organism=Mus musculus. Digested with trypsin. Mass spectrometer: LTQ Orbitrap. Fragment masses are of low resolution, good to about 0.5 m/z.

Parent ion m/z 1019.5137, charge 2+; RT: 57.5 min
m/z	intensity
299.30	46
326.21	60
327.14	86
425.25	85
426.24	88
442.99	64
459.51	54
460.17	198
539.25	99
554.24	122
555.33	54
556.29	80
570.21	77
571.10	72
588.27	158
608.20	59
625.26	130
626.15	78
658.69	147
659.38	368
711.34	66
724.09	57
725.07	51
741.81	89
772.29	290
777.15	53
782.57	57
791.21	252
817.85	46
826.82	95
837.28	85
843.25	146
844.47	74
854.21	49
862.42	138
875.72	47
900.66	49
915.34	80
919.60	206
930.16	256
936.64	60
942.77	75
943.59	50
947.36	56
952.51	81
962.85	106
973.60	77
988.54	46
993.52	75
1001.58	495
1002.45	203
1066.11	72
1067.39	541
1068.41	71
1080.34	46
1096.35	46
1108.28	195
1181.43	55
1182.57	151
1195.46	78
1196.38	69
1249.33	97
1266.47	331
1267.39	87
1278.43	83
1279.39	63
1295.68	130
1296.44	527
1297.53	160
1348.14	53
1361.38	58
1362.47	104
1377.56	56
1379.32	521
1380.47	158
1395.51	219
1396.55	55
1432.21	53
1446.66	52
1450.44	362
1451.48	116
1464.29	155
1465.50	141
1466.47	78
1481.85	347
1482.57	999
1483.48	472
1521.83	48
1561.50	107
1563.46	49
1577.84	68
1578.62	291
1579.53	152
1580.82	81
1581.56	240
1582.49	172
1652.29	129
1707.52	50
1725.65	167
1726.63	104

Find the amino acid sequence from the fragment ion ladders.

The precursor at m/z 1019.5137, charge 2+, has a neutral mass of 2037.013 Da.

The y-ion series, read from the C-terminus, with a start of 19.018 (water plus a proton):
y ion 460.17: +441.15 = a gap that this step does not resolve
y ion 588.27: +128.10 = K/Q
y ion 659.38: +71.11 = A
y ion 772.29: +112.91 = L/I
y ion 843.25: +70.96 = A
y ion 930.16: +86.91 = S
y ion 1067.39: +137.23 = H
y ion 1182.57: +115.18 = D
y ion 1296.44: +113.87 = N
y ion 1395.51: +99.07 = V
y ion 1482.57: +87.06 = S
y ion 1581.56: +98.99 = V
Interval from the last y ion to the full peptide (MH+): 456.46 = a gap that this step does not resolve

The b-ion series, read from the N-terminus, with a start of 1.007 (one proton):
b ion 556.29: +555.28 = a gap that this step does not resolve
b ion 1108.28: +551.99 = a gap that this step does not resolve
b ion 1195.46: +87.18 = S
b ion 1266.47: +71.01 = A
b ion 1379.32: +112.85 = L/I
b ion 1450.44: +71.12 = A
b ion 1578.62: +128.18 = K/Q
b ion 1725.65: +147.03 = F
Remaining mass between the last b ion and MH+ - H2O: 294.36 = a gap that fits F + F, or F + M(+15.99), or M + Y, or M(+15.99) + M(+15.99) (order open)

Sequence with mass gaps: [456.46]VSVNDHSALA(K/Q)F[294.36]. L = Leu or Ile.

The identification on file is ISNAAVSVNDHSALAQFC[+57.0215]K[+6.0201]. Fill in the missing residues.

456.46 Da is ISNAA, whose residues add up to 456.233.
294.36 Da is C[+57.0215]K[+6.0201], whose residues add up to 294.146.
The whole peptide comes to 2037.005 Da, against 2037.013 measured.

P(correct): 99%
Annotated peaks:
m/z 460.17: y(3)
m/z 588.27: y(4)
m/z 659.38: y(5)
m/z 772.29: y(6)
m/z 843.25: y(7)
m/z 930.16: y(8)
m/z 1067.39: y(9)
m/z 1182.57: y(10)
m/z 1296.44: y(11)
m/z 1395.51: y(12)
m/z 1482.57: y(13)
m/z 741.81: y(13)^2
m/z 1581.56: y(14)
m/z 791.21: y(14)^2
m/z 826.82: y(15)^2
m/z 862.42: y(16)^2
m/z 919.60: y(17)^2
m/z 962.85: y(18)^2
m/z 556.29: b(6)
m/z 1108.28: b(11)
m/z 1195.46: b(12)
m/z 1266.47: b(13)
m/z 1379.32: b(14)
m/z 1450.44: b(15)
m/z 1578.62: b(16)
m/z 1725.65: b(17)
m/z 442.99: y(3)-NH3
m/z 570.21: y(4)-H2O
m/z 1278.43: y(11)-H2O
m/z 1377.56: y(12)-H2O
m/z 1563.46: y(14)-H2O
m/z 539.25: b(6)-NH3
m/z 625.26: b(7)-H2O
m/z 724.09: b(8)-H2O
m/z 1249.33: b(13)-NH3
m/z 1361.38: b(14)-H2O
m/z 1362.47: b(14)-NH3
m/z 1561.50: b(16)-NH3
m/z 1080.34: a(11)
m/z 1068.41: y(9) iso1
m/z 1196.38: b(12) iso1
m/z 1267.39: b(13) iso1
m/z 1297.53: y(11) iso1
m/z 1380.47: b(14) iso1
m/z 1396.55: y(12) iso1
m/z 1451.48: b(15) iso1
m/z 1483.48: y(13) iso1
m/z 1579.53: b(16) iso1
m/z 1582.49: y(14) iso1
m/z 1726.63: b(17) iso1